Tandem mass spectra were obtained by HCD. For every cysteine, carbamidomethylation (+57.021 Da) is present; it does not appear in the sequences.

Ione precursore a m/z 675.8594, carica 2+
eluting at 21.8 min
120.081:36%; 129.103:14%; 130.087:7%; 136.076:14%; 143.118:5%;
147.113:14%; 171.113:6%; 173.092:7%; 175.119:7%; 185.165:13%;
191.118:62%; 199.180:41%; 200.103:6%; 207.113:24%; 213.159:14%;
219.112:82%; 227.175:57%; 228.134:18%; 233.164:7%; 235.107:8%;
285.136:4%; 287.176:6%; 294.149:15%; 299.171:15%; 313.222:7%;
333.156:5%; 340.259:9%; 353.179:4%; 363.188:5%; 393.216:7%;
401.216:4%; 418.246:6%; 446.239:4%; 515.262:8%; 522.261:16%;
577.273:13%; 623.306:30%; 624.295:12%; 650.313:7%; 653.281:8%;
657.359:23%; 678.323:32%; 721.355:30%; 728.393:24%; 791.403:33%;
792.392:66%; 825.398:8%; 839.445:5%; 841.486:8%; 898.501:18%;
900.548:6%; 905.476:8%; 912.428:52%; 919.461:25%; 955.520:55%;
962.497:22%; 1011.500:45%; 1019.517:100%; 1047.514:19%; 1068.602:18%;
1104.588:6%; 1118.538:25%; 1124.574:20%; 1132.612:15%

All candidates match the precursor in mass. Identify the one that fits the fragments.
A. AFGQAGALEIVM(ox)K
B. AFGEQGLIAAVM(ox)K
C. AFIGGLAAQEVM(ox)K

Answer: C
How many b and y ions does each candidate match? 5 for A, 5 for B and 13 for C.

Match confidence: 99%
Assignments: imm(F) (120.08), y1-H2O (129.10), y1-NH3 (130.09), y1 (147.11), a2 (191.12), b2 (219.11), internal IGG (228.13), y2 (294.15), internal GGLA (299.17), y3 (393.22), a5 (418.25), b5 (446.24), y4 (522.26), y5 (650.31), y6-CH4SO (657.36), y6 (721.36), y7-CH4SO (728.39), y7 (792.39), y9-CH4SO (898.50), y8 (905.48), y10-CH4SO (955.52), y9 (962.50), y10 (1019.52), y11-CH4SO (1068.60), y11 (1132.61)